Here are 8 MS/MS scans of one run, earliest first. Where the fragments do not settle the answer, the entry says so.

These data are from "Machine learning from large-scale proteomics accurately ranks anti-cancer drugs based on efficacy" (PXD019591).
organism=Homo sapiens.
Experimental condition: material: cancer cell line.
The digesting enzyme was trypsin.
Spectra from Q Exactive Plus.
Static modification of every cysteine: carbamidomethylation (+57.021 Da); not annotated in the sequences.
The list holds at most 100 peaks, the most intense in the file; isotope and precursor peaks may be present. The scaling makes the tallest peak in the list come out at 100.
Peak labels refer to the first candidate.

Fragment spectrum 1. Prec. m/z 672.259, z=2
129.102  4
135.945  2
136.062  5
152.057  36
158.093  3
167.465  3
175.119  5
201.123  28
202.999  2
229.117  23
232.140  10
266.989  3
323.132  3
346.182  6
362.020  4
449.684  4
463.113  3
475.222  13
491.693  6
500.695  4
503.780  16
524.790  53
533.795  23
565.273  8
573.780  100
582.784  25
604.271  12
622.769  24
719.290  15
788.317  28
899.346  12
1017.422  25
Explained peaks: [(158.093, "y1-NH3"), (175.119, "y1"), (201.123, "a2"), (229.117, "b2"), (232.140, "y2"), (346.182, "y3"), (475.222, "y4"), (604.271, "y5"), (719.290, "y6"), (788.317, "y7-H3PO4"), (1017.422, "y9-H3PO4")]
Peptide candidates: {"VETQS[Phospho]DEENGR": "fairly confident, 90%", "VET[Phospho]QSDEENGR": "doubtful, 5%"}
These differ only in where the modification sits.
Explained intensity: 33%; Protein: DNA-binding protein Ikaros (IKZF1, Q13422)

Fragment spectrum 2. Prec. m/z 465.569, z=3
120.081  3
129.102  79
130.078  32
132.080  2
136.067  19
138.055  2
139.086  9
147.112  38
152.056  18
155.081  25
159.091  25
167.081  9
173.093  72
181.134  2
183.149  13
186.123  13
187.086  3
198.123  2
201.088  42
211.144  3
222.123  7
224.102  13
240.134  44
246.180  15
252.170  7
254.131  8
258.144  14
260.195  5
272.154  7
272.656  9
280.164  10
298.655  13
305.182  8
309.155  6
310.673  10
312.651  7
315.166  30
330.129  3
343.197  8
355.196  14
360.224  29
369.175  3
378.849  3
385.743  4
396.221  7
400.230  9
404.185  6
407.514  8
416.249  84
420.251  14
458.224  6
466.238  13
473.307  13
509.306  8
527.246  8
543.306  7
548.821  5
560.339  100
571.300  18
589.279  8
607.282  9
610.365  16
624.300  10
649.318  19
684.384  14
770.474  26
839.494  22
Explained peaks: [(129.102, "y1-H2O"), (147.112, "y1"), (173.093, "a2"), (201.088, "b2"), (246.180, "y2"), (312.651, "b6-H3PO4 2+"), (315.166, "internal-SIN"), (330.129, "b3"), (343.197, "y3-NH3"), (360.224, "y3"), (385.743, "y7 2+"), (420.251, "y8-H3PO4 2+"), (458.224, "b4"), (473.307, "y4"), (527.246, "b5-H3PO4"), (548.821, "y10-H3PO4 2+"), (560.339, "y5"), (624.300, "b6-H3PO4"), (770.474, "y7"), (839.494, "y8-H3PO4")]
Peptide candidates: {"AEEKS[Phospho]PISINVK": "confident, 99%"}
Explained intensity: 48%; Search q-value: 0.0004; Protein: Cyclin-L1 (CCNL1, Q9UK58)

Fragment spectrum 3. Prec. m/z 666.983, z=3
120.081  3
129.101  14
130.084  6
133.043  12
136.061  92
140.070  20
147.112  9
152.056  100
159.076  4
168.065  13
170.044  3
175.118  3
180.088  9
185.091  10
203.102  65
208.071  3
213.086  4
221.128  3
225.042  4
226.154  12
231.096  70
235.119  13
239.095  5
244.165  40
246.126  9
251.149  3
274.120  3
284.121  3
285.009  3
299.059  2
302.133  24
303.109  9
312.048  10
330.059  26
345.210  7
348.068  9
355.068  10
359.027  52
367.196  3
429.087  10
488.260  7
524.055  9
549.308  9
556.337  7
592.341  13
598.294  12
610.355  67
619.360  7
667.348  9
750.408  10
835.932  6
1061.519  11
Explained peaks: [(129.101, "y1-H2O"), (130.084, "y1-NH3"), (133.043, "Imm-C(cam)"), (147.112, "y1"), (203.102, "a2"), (213.086, "b2-H2O"), (226.154, "y2-H2O"), (231.096, "b2"), (244.165, "y2"), (284.121, "b3-H2O"), (302.133, "b3"), (303.109, "internal-AAC"), (345.210, "y3"), (367.196, "internal-PPAT"), (549.308, "y11-H3PO4 2+"), (592.341, "y6-H2O"), (598.294, "y11 2+"), (610.355, "y6"), (750.408, "y8-H3PO4"), (835.932, "y17-H3PO4 2+")]
Peptide candidates: {"TEAACLSAPHLAS[Phospho]PPATPK": "fairly confident, 90%"}
Explained intensity: 45%; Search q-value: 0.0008; Protein: Transcription factor Gibbin (AHDC1, Q5TGY3)

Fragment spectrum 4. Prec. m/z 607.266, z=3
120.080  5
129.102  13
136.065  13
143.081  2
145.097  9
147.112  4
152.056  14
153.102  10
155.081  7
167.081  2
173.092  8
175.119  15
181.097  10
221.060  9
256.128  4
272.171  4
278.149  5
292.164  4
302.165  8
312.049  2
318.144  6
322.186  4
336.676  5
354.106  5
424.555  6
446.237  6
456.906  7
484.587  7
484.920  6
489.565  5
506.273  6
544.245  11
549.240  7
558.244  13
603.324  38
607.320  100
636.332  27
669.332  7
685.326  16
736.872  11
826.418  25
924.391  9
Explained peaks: [(120.080, "Imm-F"), (145.097, "a2"), (155.081, "b2-H2O"), (173.092, "b2"), (175.119, "y1"), (256.128, "b3-H3PO4"), (292.164, "internal-YK"), (302.165, "y5 2+"), (318.144, "internal-PGY"), (322.186, "y2"), (336.676, "y6-H3PO4 2+"), (354.106, "b3"), (446.237, "internal-PGYK"), (489.565, "y13 3+"), (506.273, "y4"), (603.324, "y5"), (636.332, "y12-H3PO4 2+"), (826.418, "y8-H3PO4"), (924.391, "y8")]
Peptide candidates: {"TAT[Phospho]PPGYKPGS[Phospho]PPSFR": "fairly confident, 85%", "T[Phospho]ATPPGYKPGS[Phospho]PPSFR": "doubtful, 15%"}
These differ only in where the modification sits.
Explained intensity: 41%; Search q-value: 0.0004; Protein: Atrophin-1 (ATN1, P54259)

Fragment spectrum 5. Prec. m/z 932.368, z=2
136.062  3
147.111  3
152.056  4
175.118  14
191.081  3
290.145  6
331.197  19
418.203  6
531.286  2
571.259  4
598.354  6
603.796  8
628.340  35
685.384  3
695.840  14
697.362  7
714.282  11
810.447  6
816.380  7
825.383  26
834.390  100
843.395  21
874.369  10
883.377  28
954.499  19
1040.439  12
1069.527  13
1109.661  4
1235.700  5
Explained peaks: [(175.118, "y1"), (191.081, "b2-H2O"), (290.145, "y2"), (418.203, "y3"), (531.286, "y4"), (603.796, "y11-H3PO4 2+"), (628.340, "y5"), (695.840, "y13-H3PO4 2+"), (697.362, "y6-H3PO4"), (714.282, "b7-H3PO4"), (810.447, "y7-H3PO4"), (883.377, "precursor-H3PO4 2+"), (954.499, "y9-H3PO4"), (1069.527, "y10-H3PO4")]
Peptide candidates: {"[Gln->pyro-Glu]-QPS[Phospho]PSHDGSLS[Phospho]PLQDR": "fairly confident, 95%"}
Explained intensity: 43%; Protein: Protein phosphatase 1 regulatory subunit 14A (PPP1R14A, Q96A00)

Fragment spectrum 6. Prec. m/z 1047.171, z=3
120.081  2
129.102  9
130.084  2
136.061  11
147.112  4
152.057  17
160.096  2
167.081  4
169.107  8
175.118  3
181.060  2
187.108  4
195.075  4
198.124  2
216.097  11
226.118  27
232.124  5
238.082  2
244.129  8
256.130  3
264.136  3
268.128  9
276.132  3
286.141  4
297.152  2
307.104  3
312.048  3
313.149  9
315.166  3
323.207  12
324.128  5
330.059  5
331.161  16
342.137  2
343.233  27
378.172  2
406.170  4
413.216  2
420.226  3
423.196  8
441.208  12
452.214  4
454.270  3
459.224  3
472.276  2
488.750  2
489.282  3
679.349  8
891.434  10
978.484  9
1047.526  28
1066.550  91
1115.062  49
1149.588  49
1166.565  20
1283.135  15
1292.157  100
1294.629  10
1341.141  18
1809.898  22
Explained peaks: [(120.081, "Imm-F"), (129.102, "y1-H2O"), (130.084, "y1-NH3"), (147.112, "y1"), (187.108, "internal-SV"), (216.097, "internal-SQ"), (226.118, "b3-H2O"), (244.129, "b3"), (256.130, "internal-PTG"), (268.128, "internal-PST-H2O"), (276.132, "internal-FQ"), (286.141, "internal-PST"), (313.149, "b4-H2O"), (315.166, "internal-VSQ"), (323.207, "internal-PPK"), (331.161, "b4"), (343.233, "y3"), (441.208, "b5-H2O"), (454.270, "y4-H2O"), (459.224, "b5"), (472.276, "y4"), (978.484, "y9"), (1066.550, "y20 2+"), (1149.588, "y22-H3PO4 2+"), (1166.565, "y11"), (1292.157, "y25-H3PO4 2+"), (1294.629, "y12"), (1341.141, "y25 2+"), (1809.898, "y17")]
Peptide candidates: {"GSVSQPSTPS[Phospho]PPKPTGIFQTSANSSFEPVK": "fairly confident, 85%"}
Explained intensity: 69%; Protein: Protein transport protein Sec16A (SEC16A, O15027)

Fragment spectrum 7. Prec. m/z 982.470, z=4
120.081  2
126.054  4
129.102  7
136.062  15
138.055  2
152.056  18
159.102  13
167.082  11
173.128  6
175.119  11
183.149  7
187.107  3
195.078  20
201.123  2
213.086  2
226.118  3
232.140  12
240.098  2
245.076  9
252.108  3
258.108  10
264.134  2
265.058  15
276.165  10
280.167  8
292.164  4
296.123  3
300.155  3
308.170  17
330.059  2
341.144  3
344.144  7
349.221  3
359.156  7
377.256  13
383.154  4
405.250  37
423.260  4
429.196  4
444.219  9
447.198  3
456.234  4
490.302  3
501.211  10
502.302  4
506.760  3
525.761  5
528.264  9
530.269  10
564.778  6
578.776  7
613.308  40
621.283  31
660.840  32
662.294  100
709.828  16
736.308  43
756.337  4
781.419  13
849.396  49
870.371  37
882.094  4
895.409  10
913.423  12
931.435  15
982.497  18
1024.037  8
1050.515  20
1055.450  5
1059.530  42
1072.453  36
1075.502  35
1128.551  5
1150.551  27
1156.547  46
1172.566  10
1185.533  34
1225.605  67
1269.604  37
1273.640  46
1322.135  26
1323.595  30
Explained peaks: [(173.128, "internal-VT-CO"), (175.119, "y1"), (201.123, "internal-VT"), (226.118, "internal-QP"), (240.098, "internal-QE-H2O"), (245.076, "internal-DE"), (258.108, "internal-QE"), (265.058, "internal-PS[Phospho]"), (276.165, "y2"), (292.164, "internal-PPP"), (300.155, "b3"), (341.144, "internal-QET-H2O"), (344.144, "internal-DEV"), (359.156, "internal-QET"), (405.250, "internal-PPPL"), (429.196, "b4"), (502.302, "internal-PPPLP"), (528.264, "b5"), (530.269, "y9 2+"), (564.778, "y10-H3PO4 2+"), (613.308, "y11-H3PO4 2+"), (621.283, "y5"), (662.294, "y11 2+"), (736.308, "y6"), (849.396, "y7"), (913.423, "b9-H2O"), (931.435, "b9"), (1059.530, "y9"), (1128.551, "y10-H3PO4"), (1150.551, "y21-H3PO4 2+"), (1225.605, "y11-H3PO4")]
Peptide candidates: {"ALDEVTSSQPPPLPPPPPPAQETQEPS[Phospho]PILDSEETR": "fairly confident, 90%"}
Explained intensity: 46%; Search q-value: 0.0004; Protein: Drebrin (DBN1, Q16643)

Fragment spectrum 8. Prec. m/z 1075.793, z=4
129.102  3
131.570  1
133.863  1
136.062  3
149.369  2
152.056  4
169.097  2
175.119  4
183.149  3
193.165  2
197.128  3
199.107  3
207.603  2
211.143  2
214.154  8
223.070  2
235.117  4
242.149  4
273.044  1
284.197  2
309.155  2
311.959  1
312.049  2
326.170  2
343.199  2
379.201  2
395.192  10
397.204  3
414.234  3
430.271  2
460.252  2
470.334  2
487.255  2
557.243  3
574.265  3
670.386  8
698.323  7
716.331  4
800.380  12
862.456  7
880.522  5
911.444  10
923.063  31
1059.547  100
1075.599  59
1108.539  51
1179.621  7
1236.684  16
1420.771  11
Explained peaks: [(169.097, "internal-AP"), (175.119, "y1"), (183.149, "internal-LP-CO"), (199.107, "internal-PT"), (211.143, "internal-LP"), (214.154, "a2"), (235.117, "internal-PH"), (242.149, "b2"), (284.197, "internal-ILG"), (326.170, "b3-NH3"), (343.199, "b3"), (395.192, "internal-PPAE"), (397.204, "b4-NH3"), (414.234, "b4"), (460.252, "y4"), (557.243, "b5-NH3"), (574.265, "b5"), (670.386, "y6"), (800.380, "b14-H2O 2+"), (862.456, "y17-H3PO4 2+"), (880.522, "y8"), (911.444, "y17 2+"), (1059.547, "y21-H3PO4 2+"), (1108.539, "y21 2+"), (1236.684, "y12"), (1420.771, "y14")]
Peptide candidates: {"QLTACPELPHNVQEILGLAPPAEPHS[Phospho]PSPTASPLPLSPTR": "leaning, 75%", "QLTACPELPHNVQEILGLAPPAEPHSPS[Phospho]PTASPLPLSPTR": "doubtful, 10%"}
These differ only in where the modification sits.
Protein: TBC1 domain family member 17 (TBC1D17, Q9HA65)